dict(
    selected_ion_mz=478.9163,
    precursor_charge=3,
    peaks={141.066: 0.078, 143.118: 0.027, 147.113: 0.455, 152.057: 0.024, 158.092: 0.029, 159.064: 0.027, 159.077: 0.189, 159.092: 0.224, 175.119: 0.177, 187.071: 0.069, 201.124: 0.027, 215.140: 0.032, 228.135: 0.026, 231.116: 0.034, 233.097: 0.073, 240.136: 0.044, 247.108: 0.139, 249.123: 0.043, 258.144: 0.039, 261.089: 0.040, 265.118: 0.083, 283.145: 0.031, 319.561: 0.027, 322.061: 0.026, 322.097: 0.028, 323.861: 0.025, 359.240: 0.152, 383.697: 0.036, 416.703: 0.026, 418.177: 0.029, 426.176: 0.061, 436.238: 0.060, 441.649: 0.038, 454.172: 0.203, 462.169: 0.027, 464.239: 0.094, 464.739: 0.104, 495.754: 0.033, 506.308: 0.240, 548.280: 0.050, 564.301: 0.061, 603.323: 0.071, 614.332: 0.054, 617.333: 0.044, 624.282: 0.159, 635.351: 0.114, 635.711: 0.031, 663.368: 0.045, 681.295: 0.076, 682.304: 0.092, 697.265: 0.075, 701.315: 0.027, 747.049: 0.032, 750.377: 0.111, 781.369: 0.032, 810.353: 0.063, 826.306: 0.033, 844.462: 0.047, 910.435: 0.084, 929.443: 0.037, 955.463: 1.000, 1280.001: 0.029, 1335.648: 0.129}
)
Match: VTRQEADEFALR (confident, 99%)
Elemental formula: C61H99N19O21
Intensity explained: 16%
Bonds covered: 7 of 11
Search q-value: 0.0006
Protein: 3-ketoacyl-CoA thiolase, mitochondrial (acaa-2, O45552)
Species: Caenorhabditis elegans
Observed mass: 1433.727 Da
Fragment matches: 158.092: y(1)-NH3 | 175.119: y(1) | 201.124: b(2) | 359.240: y(3) | 506.308: y(4) | 614.332: b(5) | 635.351: y(5) | 750.377: y(6)

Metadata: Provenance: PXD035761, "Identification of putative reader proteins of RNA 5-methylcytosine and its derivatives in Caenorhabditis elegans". In terms of species, the sample is from Caenorhabditis elegans. Conditions of this sample: material: whole worm lysate, RNA bait pulldown; time: gravid adult; medium: NGM plates with E. coli HB101. The proteins were cleaved with trypsin. Measured on Q Exactive. Processing: isotope clusters collapsed and converted to charge 1; other peaks left as measured.